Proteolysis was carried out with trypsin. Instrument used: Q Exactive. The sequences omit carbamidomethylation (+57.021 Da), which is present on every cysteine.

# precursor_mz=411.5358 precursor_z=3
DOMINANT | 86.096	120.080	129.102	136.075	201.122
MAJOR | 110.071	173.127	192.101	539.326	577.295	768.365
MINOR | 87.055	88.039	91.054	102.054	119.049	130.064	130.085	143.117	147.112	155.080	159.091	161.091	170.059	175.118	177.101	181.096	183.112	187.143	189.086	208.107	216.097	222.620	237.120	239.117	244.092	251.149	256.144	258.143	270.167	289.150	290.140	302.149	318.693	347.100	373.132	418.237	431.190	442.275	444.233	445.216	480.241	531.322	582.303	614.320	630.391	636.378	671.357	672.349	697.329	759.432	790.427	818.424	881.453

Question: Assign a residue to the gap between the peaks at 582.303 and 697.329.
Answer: The gap amounts to 115.026; the matching residue is aspartate (D) at residue mass 115.027.

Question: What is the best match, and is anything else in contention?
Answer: YTSLADCFKK 99%

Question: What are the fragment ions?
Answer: 86.10 Imm-L/I | 88.04 Imm-D | 120.08 Imm-F | 129.10 y1-H2O | 130.09 y1-NH3 | 136.08 Imm-Y | 147.11 y1 | 237.12 a2 | 347.10 int(ADC) | 582.30 y4 | 697.33 y5 | 768.37 y6 | 881.45 y7

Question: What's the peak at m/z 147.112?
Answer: Identity of m/z 147.112: y1 - the last residue (K), charge 1+.